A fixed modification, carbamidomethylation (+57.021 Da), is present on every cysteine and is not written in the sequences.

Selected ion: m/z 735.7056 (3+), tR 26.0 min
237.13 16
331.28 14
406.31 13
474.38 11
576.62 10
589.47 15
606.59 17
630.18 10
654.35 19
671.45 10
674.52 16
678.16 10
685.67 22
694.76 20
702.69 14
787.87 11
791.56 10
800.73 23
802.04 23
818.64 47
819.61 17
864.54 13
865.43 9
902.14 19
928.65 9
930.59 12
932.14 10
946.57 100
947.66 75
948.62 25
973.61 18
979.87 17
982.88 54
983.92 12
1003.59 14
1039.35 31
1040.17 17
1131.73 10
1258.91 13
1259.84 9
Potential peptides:
#1 KISYNPDEPSKPSNIESATK, 0.90
PTMs: none | Precursor error: -0.5 ppm | Matched intensity: 54% | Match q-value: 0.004 | Measured neutral mass: 2204.095 Da | Specificity: one end was not made by the enzyme
Assignments:
* 406.31 = y4
* 589.47 = b5-17
* 606.59 = b5
* 685.67 = y13-18^2 or b6-18
* 694.76 = y13^2
* 791.56 = y15-18^2
* 800.73 = y15^2 or b7-18
* 818.64 = b7
* 819.61 = b7+i
* 928.65 = y9-18
* 946.57 = y9
* 973.61 = y18-18^2
* 979.87 = b18^2
* 982.88 = y18^2
* 1039.35 = y19^2
* 1131.73 = b10
* 1258.91 = y12

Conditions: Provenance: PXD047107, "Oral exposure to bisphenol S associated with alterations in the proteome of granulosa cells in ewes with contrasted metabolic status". Sample organism: Ovis aries. Protein digestion was performed with trypsin. Instrument: LTQ Orbitrap Velos. Fragment tolerance: 0.5 m/z.